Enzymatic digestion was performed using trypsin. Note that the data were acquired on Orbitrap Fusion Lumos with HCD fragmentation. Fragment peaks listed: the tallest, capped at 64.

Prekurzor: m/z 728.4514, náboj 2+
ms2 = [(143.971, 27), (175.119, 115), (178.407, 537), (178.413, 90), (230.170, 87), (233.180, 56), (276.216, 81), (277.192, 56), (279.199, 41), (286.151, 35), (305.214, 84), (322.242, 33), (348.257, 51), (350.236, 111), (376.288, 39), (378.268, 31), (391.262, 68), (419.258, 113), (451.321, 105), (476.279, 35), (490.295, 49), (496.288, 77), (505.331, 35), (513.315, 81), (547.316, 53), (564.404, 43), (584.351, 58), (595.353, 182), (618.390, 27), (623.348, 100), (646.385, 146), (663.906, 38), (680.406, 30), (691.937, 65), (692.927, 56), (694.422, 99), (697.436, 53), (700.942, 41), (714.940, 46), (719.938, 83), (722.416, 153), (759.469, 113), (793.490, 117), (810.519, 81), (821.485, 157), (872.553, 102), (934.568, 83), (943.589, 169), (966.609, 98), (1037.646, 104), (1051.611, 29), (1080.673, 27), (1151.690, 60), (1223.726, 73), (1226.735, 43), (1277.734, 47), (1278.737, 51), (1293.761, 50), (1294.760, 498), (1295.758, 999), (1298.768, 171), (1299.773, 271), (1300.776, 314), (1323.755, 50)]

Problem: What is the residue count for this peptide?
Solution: It has 11 residues.

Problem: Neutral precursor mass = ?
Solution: Taking the proton mass 1.00728 off the m/z and then multiplying by 2 gives 1454.888 Da.

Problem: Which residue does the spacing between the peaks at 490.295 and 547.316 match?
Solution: A gap of 57.021 fits glycine (G), residue mass 57.021.

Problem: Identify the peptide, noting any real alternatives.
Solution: [TMTpro]-NAGVILAPLQR (confidence 0.99)

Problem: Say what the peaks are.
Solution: 175.12 = y1; 286.15 = y2-NH3; 305.21 = tag ion; 391.26 = a1; 419.26 = b1; 490.30 = b2; 496.29 = y4-NH3; 513.32 = y4; 547.32 = b3; 584.35 = y5; 618.39 = a4; 646.39 = b4; 680.41 = y6-NH3; 697.44 = y6; 719.94 = precursor-NH3++; 759.47 = b5; 793.49 = y7-NH3; 810.52 = y7; 872.55 = b6; 943.59 = b7; 966.61 = y9; 1037.65 = y10

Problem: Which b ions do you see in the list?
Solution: b1, b2, b3, b4, b5, b6 and b7.

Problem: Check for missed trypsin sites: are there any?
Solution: No.